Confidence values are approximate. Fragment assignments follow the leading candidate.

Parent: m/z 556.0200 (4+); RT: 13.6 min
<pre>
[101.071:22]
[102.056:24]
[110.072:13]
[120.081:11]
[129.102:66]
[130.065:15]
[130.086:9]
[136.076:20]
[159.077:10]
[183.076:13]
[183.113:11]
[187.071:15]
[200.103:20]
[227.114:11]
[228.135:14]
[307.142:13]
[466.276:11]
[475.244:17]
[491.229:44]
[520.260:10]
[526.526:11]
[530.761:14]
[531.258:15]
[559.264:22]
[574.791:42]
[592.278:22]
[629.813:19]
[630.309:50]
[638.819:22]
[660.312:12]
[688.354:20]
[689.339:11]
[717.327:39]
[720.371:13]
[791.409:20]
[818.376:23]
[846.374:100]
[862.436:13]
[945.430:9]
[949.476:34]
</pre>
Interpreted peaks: 307.142 is y2+; 491.229 is y4+; 592.278 is y5+; 720.371 is y6+; 791.409 is y7+; 862.436 is y8+; 949.476 is y9+; 475.244 is y9++; 574.791 is y11++; 638.819 is y12++; 688.354 is y13++; 559.264 is b4+; 660.312 is b5+; 717.327 is b6+; 846.374 is b7+; 945.430 is b8+; 129.102 is y1-H2O+; 130.086 is y1-NH3+; 530.761 is y10-NH3++; 629.813 is y12-H2O++; 630.309 is y12-NH3++; 227.114 is b2-NH3+; 689.339 is a6+; 818.376 is a7+; 159.077 is int. TG; 187.071 is int. GE; 200.103 is int. QA; 228.135 is int. VQ; 101.071 is imm(Q); 102.056 is imm(E); 531.258 is y10-NH3++ isotope
Best candidate: SRWETGEVQAQSAAKTPSC(cam)K (99%)
Modifications: carbamidomethylation on C19 | Calculated monoisotopic mass: 2220.0593 Da | Precursor error: -3.8 ppm | Intensity explained: 87% | Protein match: Lymphocyte-specific protein 1 (LSP1, P33241) | Location: 265-284 | Observed mass: 2220.051 Da | Order taken from the database: S1-E4, A10-Q11, P17-S18, C19-K20

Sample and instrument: The sample is from Homo sapiens. The sample: material: peripheral blood mononuclear cells; treatment: inflammatory stimulation plus dexamethasone; extract: nuclear proteins; method: Q Exactive LC-MS/MS. For digestion, trypsin was used. Fragmentation: HCD.